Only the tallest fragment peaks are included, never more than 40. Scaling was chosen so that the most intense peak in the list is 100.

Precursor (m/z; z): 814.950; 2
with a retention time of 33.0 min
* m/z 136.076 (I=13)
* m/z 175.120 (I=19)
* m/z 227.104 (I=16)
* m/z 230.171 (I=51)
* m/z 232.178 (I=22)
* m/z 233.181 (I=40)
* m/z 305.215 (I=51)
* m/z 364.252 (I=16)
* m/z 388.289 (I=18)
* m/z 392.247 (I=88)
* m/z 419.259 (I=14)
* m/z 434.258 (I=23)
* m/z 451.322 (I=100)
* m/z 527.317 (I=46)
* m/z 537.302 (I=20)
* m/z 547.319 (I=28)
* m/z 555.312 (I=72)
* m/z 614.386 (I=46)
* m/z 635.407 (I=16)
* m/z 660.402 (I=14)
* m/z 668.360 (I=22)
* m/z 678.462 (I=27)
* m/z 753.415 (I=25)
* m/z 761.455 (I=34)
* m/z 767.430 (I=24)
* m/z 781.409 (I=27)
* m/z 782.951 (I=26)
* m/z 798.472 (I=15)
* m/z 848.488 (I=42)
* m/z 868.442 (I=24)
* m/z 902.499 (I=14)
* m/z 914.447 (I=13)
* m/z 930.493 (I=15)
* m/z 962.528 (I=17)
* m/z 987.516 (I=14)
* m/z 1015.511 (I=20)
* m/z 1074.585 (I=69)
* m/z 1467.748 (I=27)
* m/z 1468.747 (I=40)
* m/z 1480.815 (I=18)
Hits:
1. [+304.2071]-SYPESFYK[+304.2071] 0.99
Modified residues: a TMTpro tag on the N-terminus and a TMTpro tag on K8; Elemental formula: C65[13C]14H115N11[15N]4O21; Matched intensity: 59%; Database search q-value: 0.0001; Organism: Mus musculus; Precursor neutral mass: 1627.885 Da
Fragment matches: imm. Y at 136.08, internal-PE at 227.10, intact tag at 305.22, a1 at 364.25, b1 at 392.25, y1 at 451.32, a2 at 527.32, b2-H2O at 537.30, b2 at 555.31, y2 at 614.39, a4 at 753.42, y3 at 761.46, b4 at 781.41, y4 at 848.49, b5 at 868.44, a6 at 987.52, b6 at 1015.51, y6 at 1074.59

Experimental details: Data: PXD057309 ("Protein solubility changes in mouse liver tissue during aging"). The sample is from Mus musculus. Conditions of this sample: run type: fraction series; material: liver; fraction: 48. Protease: trypsin. The mass spectrometer used was Orbitrap Exploris 480, with HCD as the fragmentation method.